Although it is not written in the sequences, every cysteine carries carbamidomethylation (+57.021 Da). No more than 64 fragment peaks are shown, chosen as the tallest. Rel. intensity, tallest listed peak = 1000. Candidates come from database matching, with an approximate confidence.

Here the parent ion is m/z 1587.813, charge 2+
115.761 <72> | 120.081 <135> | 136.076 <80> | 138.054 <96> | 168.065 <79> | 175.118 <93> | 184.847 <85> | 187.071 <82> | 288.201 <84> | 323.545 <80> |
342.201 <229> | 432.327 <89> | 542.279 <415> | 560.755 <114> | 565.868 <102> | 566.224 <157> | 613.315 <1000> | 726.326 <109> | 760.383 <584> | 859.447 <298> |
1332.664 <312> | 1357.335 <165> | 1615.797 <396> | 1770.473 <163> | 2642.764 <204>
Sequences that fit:
1) (ac)-SLVAEAFVSQIAATEPWPENATLYQQLR: 90%
Modifications: acetylation on the N-terminus
Calculated monoisotopic mass: 3173.6033 Da
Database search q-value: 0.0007
Protein: Metaxin-2 (Mtx2, O88441)
Measured neutral mass: 3173.611 Da
Interpreted peaks: immonium F at 120.081, immonium Y at 136.076, y1+ at 175.118, y2+ at 288.201, b3+ at 342.201, b5+ at 542.279, b6+ at 613.315, b7+ at 760.383, b8+ at 859.447, y11+ at 1332.664, y13+ at 1615.797

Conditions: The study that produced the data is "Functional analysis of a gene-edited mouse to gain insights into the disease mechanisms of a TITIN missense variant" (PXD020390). Sample species: Mus musculus. Experimental condition: material: heart. Digestion enzyme: trypsin. The experiment used Q Exactive as its mass spectrometer.